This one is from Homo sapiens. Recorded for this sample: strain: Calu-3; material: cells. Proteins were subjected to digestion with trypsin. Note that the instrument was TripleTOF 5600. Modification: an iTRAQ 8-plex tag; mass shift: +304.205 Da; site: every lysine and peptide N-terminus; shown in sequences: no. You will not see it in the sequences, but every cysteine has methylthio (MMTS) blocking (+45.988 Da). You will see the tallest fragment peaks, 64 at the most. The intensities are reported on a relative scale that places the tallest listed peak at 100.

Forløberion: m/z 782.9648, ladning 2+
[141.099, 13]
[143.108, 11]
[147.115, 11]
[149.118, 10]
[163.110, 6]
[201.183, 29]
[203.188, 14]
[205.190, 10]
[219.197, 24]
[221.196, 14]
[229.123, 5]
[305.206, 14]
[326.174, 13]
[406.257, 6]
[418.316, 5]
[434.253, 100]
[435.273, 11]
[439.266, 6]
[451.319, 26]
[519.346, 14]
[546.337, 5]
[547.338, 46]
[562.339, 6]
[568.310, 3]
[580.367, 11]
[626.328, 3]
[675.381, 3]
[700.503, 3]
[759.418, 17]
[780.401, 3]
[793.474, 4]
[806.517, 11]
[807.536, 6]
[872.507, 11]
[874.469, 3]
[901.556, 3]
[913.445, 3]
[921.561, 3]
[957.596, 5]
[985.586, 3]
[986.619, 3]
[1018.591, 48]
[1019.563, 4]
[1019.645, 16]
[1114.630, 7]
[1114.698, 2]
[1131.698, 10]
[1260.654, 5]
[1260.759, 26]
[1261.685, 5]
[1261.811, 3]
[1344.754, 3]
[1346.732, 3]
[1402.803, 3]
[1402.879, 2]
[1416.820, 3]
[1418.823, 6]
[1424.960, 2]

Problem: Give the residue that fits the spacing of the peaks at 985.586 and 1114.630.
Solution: The difference is 129.044, which corresponds to glutamate (E), residue mass 129.043.

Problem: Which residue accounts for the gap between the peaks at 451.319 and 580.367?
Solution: They sit 129.048 apart, and that matches glutamate (E) (residue mass 129.043).

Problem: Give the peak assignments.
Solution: y1+ +K 451.32, y2+ +E 580.37, y4+ +LL 806.52, y5+ +D 921.56, y6+ +P 1018.59, y7+ +I 1131.70, b1+ +E 434.25, b2+ +I 547.34, b4+ +PD 759.42, b5+ +L 872.51, b6+ +L 985.59, b7+ +E 1114.63, y2-H2O+ 562.34, a1+ 406.26, a2+ 519.35, a6+ 957.60, internal IPD 326.17

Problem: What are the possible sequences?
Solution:
* EIPDLLEK (0.90)

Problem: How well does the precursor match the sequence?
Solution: The error is -11.7 ppm, given a calculated m/z of 782.9739.

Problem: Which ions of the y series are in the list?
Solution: y1, y2, y4, y5, y6 and y7.